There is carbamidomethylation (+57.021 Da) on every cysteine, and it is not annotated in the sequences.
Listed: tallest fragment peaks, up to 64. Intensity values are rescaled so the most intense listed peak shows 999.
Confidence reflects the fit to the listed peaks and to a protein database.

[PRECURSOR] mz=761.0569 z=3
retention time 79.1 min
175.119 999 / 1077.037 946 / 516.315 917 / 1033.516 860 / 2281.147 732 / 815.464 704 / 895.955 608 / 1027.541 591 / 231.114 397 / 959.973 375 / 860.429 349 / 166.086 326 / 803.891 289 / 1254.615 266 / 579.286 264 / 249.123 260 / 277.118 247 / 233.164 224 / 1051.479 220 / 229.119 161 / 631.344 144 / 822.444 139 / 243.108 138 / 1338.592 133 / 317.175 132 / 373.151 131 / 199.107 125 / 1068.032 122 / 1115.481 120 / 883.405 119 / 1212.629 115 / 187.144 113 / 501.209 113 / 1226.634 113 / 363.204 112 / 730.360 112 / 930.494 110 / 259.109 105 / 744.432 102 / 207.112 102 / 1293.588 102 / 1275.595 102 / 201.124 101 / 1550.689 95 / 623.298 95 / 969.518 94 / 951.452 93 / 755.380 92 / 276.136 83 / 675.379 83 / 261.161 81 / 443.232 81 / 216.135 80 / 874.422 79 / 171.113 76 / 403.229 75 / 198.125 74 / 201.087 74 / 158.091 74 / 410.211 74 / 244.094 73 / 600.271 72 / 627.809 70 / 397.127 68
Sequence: none found

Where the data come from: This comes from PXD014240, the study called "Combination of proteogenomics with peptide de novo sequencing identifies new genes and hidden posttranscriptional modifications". Taxonomy: Sordaria macrospora. Sample conditions: strain: R19027 (wild type); genotype: wild type; genome: PRJNA391581; material: mycelium; time: 7 days; medium: BMM liquid medium; method: trypsin digestion, pH 8. Digested with trypsin.